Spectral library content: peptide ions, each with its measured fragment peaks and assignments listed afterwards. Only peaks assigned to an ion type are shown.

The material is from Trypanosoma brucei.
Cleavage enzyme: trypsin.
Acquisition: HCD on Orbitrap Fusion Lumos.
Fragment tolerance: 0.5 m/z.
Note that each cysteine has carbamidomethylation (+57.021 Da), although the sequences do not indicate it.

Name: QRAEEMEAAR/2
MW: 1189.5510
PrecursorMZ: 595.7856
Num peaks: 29
175.14 72 y1
246.16 8 y2
268.18 24 b2-NH3
285.13 16 b2
299.22 9 y3-H2O
300.24 33 y3-NH3
317.18 46 y3
356.12 16 b3
446.23 20 y4
485.38 19 b4
577.33 52 y5
586.74 100 precursor-H2O^2
614.34 17 b5
706.38 27 y6
707.33 10 y6 isotope
745.41 17 b6
817.36 8 y7-H2O
835.43 23 y7
836.35 12 y7 isotope
846.45 13 a7
874.45 33 b7
875.47 17 b7 isotope
906.49 54 y8
907.51 22 y8 isotope
945.45 23 b8
946.54 12 b8 isotope
1016.56 24 b9
1017.48 12 b9 isotope
1045.56 10 y9-NH3
Confidence in the match: 99%

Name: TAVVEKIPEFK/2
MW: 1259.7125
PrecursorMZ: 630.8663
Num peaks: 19
120.23 20 immonium F
129.19 67 y1-H2O
145.12 40 a2
147.17 33 y1
173.19 75 b2
244.22 15 a3
272.21 48 b3
294.19 45 y2
371.26 22 b4
495.39 22 y8^2
502.31 14 y4-H2O
503.34 15 y4-NH3
520.33 100 y4
521.29 37 y4 isotope
633.43 21 y5
741.49 14 b7
890.56 31 y7
891.58 16 y7 isotope
989.60 29 y8
Confidence in the match: 99%

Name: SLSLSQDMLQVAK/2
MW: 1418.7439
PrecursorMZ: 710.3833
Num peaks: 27
129.22 12 y1-H2O
147.15 14 y1
173.18 100 a2
201.20 43 b2
218.19 11 y2
270.20 29 b3-H2O
288.19 22 b3
317.27 10 y3
373.28 6 a4
383.27 7 b4-H2O
427.32 6 y4-H2O
428.29 8 y4-NH3
445.30 13 y4
488.31 7 b5
510.30 7 y9^2
558.39 12 y5
610.29 11 y11^2
689.44 11 y6
804.50 14 y7
805.47 6 y7 isotope
915.53 6 y8-NH3
932.53 7 y8
1019.59 28 y9
1020.59 14 y9 isotope
1132.63 6 y10
1219.72 11 y11
1220.71 6 y11 isotope
Confidence in the match: 99%